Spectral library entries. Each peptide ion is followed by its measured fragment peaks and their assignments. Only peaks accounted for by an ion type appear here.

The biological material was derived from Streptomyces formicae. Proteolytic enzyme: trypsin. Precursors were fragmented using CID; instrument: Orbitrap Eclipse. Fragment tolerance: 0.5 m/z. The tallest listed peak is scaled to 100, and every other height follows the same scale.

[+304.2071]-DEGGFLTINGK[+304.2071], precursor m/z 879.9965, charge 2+
m/z 420.25 (37) (b1)
m/z 451.29 (18) (y1)
m/z 508.26 (35) (y2)
m/z 549.35 (20) (b2)
m/z 605.25 (25) (y3-NH3)
m/z 622.41 (100) (y3)
m/z 735.51 (29) (y4)
m/z 810.36 (48) (b5)
m/z 836.52 (80) (y5)
m/z 870.94 (43) (parent-H2O^2)
m/z 923.44 (84) (b6)
m/z 949.56 (37) (y6)
m/z 1024.53 (36) (b7)
m/z 1119.64 (39) (b8-H2O)
m/z 1137.57 (60) (b8)
m/z 1210.64 (36) (y9)
m/z 1251.64 (47) (b9)
m/z 1308.73 (21) (b10)
m/z 1339.79 (57) (y10)
How sure: 0.99

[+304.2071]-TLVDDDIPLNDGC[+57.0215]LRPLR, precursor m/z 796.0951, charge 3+
m/z 385.25 (13) (y3)
m/z 436.22 (65) (y7^2)
m/z 618.47 (14) (b3)
m/z 655.78 (14) (y11^2)
m/z 712.41 (79) (y12^2)
m/z 733.44 (27) (b4)
m/z 734.49 (10) (b4 13C)
m/z 770.33 (100) (y13^2)
m/z 827.90 (27) (y14^2)
m/z 848.47 (22) (b5)
m/z 871.53 (14) (y7)
m/z 872.57 (9) (y7 13C)
m/z 963.49 (85) (b6)
m/z 964.52 (52) (b6 13C)
m/z 991.47 (9) (y17^2)
m/z 1076.59 (25) (b7)
m/z 1077.58 (14) (b7 13C)
m/z 1107.06 (24) (b17^2)
m/z 1293.70 (8) (y11-NH3)
m/z 1294.74 (7) (y11-NH3 13C)
m/z 1515.82 (20) (b11)
How sure: 0.99

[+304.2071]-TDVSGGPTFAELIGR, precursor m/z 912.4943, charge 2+
m/z 521.29 (71) (b2)
m/z 620.21 (17) (b3)
m/z 658.38 (14) (y6)
m/z 707.37 (18) (b4)
m/z 903.42 (48) (parent-H2O^2)
m/z 1060.48 (26) (y10)
m/z 1117.50 (26) (y11)
m/z 1204.61 (67) (y12)
m/z 1205.48 (18) (y12 13C)
m/z 1303.64 (100) (y13)
m/z 1304.71 (26) (y13 13C)
m/z 1366.63 (21) (b11)
m/z 1418.70 (34) (y14)
m/z 1479.65 (13) (b12)
How sure: 0.99

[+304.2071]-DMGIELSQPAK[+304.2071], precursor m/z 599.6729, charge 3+
m/z 310.19 (33) (y3^2)
m/z 425.75 (10) (b5^2)
m/z 451.29 (9) (y1)
m/z 482.24 (45) (b6^2)
m/z 516.74 (24) (b7-H2O^2)
m/z 522.37 (8) (y2)
m/z 525.74 (40) (b7^2)
m/z 580.77 (8) (b8-H2O^2)
m/z 589.85 (12) (b8^2)
m/z 619.41 (100) (y3)
m/z 620.40 (17) (y3 13C)
m/z 638.23 (2) (b9^2)
m/z 721.39 (8) (b4)
m/z 747.32 (3) (y4)
m/z 850.43 (21) (b5)
m/z 851.48 (6) (b5 13C)
m/z 963.47 (7) (b6)
m/z 964.47 (2) (b6 13C)
m/z 1050.50 (3) (b7)
m/z 1178.58 (15) (b8)
m/z 1179.60 (6) (b8 13C)
How sure: 0.99

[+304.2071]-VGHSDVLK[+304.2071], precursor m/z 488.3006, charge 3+
m/z 343.13 (17) (b4^2)
m/z 400.67 (59) (b5^2)
m/z 450.23 (86) (b6^2)
m/z 482.34 (100) (parent-H2O^3)
m/z 506.78 (26) (b7^2)
m/z 564.44 (57) (y2)
m/z 565.41 (12) (y2 13C)
m/z 598.39 (15) (b3)
m/z 663.46 (15) (y3)
m/z 685.36 (6) (b4)
m/z 778.52 (6) (y4)
How sure: 0.98